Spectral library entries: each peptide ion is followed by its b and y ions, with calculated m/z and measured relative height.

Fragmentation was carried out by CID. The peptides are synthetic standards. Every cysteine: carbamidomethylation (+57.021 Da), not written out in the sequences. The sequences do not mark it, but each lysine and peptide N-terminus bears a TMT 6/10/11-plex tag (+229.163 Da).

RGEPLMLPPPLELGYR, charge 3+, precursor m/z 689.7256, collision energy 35
286.671=6 b_3(2+),335.198=3 b_4(2+),338.182=1 y_2,375.711=1 y_6(2+),386.271=2 b_1,391.740=11 b_5(2+),395.204=2 y_3,424.237=10 y_7(2+)
443.293=14 b_2,457.260=36 b_6(2+),472.764=32 y_8(2+),508.288=9 y_4,513.802=96 b_7(2+),521.290=100 y_9(2+),562.328=44 b_8(2+),572.335=19 b_3
577.832=12 y_10(2+),610.855=15 b_9(2+),637.330=16 y_5,643.352=6 y_11(2+),659.381=11 b_10(2+),669.388=24 b_4,699.894=2 y_12(2+),715.923=3 b_11(2+)
748.421=5 y_13(2+),750.414=6 y_6,780.445=14 b_12(2+),782.472=11 b_5,812.942=2 y_14(2+),836.987=5 b_13(2+),841.453=3 y_15(2+),847.467=30 y_7
865.497=4 b_14(2+),913.513=29 b_6,944.520=40 y_8,947.029=11 b_15(2+),1026.597=62 b_7,1041.573=68 y_9,1154.657=3 y_10,1220.702=5 b_9
1285.697=2 y_11

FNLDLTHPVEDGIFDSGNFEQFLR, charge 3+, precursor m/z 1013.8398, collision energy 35
288.203=1 y_2,377.239=9 b_1,435.271=6 y_3,491.282=10 b_2,505.756=5 y_8(2+),535.795=27 b_7(2+),549.272=4 y_9(2+),563.330=22 y_4
584.322=16 b_8(2+),604.366=8 b_3,606.786=1 y_10(2+),633.856=38 b_9(2+),680.320=6 y_11(2+),692.373=20 y_5,698.377=49 b_10(2+),719.393=51 b_4
755.891=97 b_11(2+),765.373=8 y_13(2+),784.401=62 b_12(2+),822.886=3 y_14(2+),832.477=28 b_5,839.441=14 y_6,840.943=47 b_13(2+),887.408=6 y_15(2+)
914.478=30 b_14(2+),933.524=39 b_6,936.942=22 y_16(2+),953.484=19 y_7,971.991=99 b_15(2+),985.468=76 y_17(2+),1044.018=19 b_17(2+),1053.998=10 y_18(2+)
1070.583=67 b_7,1097.537=54 y_9,1101.039=20 b_18(2+),1104.521=14 y_19(2+),1161.063=24 y_20(2+),1167.636=4 b_8,1174.573=11 b_19(2+),1212.564=42 y_10
1218.577=4 y_21(2+),1239.095=18 b_20(2+),1266.704=10 b_9,1275.119=13 y_22(2+),1332.141=30 y_23(2+),1359.633=100 y_11,1376.658=16 b_22(2+),1395.747=16 b_10
1433.200=52 b_23(2+),1472.717=9 y_12,1510.774=5 b_11,1529.738=41 y_13,1567.795=3 b_12,1644.765=11 y_14,1773.808=15 y_15,1872.876=6 y_16
1969.929=16 y_17

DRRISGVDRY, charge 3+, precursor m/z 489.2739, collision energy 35
182.081=1 y_1,329.203=1 b_3(2+),338.182=4 y_2,345.197=11 b_1,429.261=25 b_5(2+),453.209=5 y_3,457.772=1 b_6(2+),483.262=100 y_8(2+)
507.306=1 b_7(2+),552.278=8 y_4,561.312=17 y_9(2+),564.820=5 b_8(2+),609.299=1 y_5,642.870=1 b_9(2+),696.331=1 y_6,809.415=1 y_7

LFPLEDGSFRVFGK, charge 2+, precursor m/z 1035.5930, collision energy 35
343.254=15 b_1,376.276=6 y_1,433.297=3 y_2,490.323=29 b_2,563.832=25 y_8(2+),580.366=7 y_3,587.375=2 b_3,621.346=4 y_9(2+)
679.434=6 y_4,685.867=2 y_10(2+),696.380=1 b_10(2+),700.460=5 b_4,745.914=1 b_11(2+),790.935=14 y_12(2+),819.448=8 b_12(2+),829.502=14 b_5
835.535=5 y_5,847.959=4 b_13(2+),864.470=33 y_13(2+),944.529=78 b_6,982.604=5 y_6,1001.551=2 b_7,1069.636=2 y_7,1088.583=2 b_8
1126.657=100 y_8,1235.651=2 b_9,1241.684=15 y_9,1370.727=4 y_10,1391.752=3 b_10,1483.811=3 y_11,1490.820=2 b_11,1580.863=42 y_12
1637.889=2 b_12,1694.910=3 b_13,1727.932=13 y_13

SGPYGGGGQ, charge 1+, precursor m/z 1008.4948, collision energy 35
317.202=7 b_1,318.141=2 y_4,374.224=11 b_2,375.162=7 y_5,471.276=7 b_3,538.226=4 y_6,634.340=57 b_4,635.278=24 y_7
691.361=43 b_5,692.300=54 y_8,748.383=46 b_6,805.404=53 b_7,862.426=100 b_8

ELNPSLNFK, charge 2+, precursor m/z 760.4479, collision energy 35
359.213=25 b_1,376.276=14 y_1,467.782=2 y_6(2+),472.297=23 b_2,523.344=10 y_2,586.340=73 b_3,637.387=16 y_3,683.393=7 b_4
750.471=12 y_4,770.425=4 b_5,837.503=8 y_5,883.509=8 b_6,934.556=100 y_6,997.552=9 b_7,1048.599=33 y_7,1144.620=12 b_8
1161.683=18 y_8